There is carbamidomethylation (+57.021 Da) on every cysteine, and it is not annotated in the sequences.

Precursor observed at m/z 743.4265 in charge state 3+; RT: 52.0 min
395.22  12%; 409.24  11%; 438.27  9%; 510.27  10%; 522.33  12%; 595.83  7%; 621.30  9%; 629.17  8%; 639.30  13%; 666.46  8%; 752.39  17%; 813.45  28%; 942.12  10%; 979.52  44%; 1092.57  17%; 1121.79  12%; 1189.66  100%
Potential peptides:
1) YIQPTPILLPINILEDFTK - highly likely, 90%
Modifications: none
Calculated mass: 2227.2504 Da
Precursor error: +3.3 ppm
Backbone bonds with an ion: 8 of 18
Taxon: Arabidopsis thaliana
Order taken from the database: Y1-I7, N12-I13, F17-K19
Peak labels:
395.22  12% = y3; 409.24  11% = ?; 438.27  9% = internal LPIN; 510.27  10% = y4; 522.33  12% = internal PTPIL; 595.83  7% = ?; 621.30  9% = y5-18; 629.17  8% = ?; 639.30  13% = y5; 666.46  8% = ?; 752.39  17% = y6; 813.45  28% = b7; 942.12  10% = ?; 979.52  44% = y8; 1092.57  17% = y9; 1121.79  12% = ?; 1189.66  100% = y10

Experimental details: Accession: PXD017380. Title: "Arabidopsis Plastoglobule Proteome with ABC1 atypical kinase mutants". Taxonomy: Arabidopsis thaliana. The proteins underwent trypsin digestion. Measurements were performed with Q Exactive as the instrument.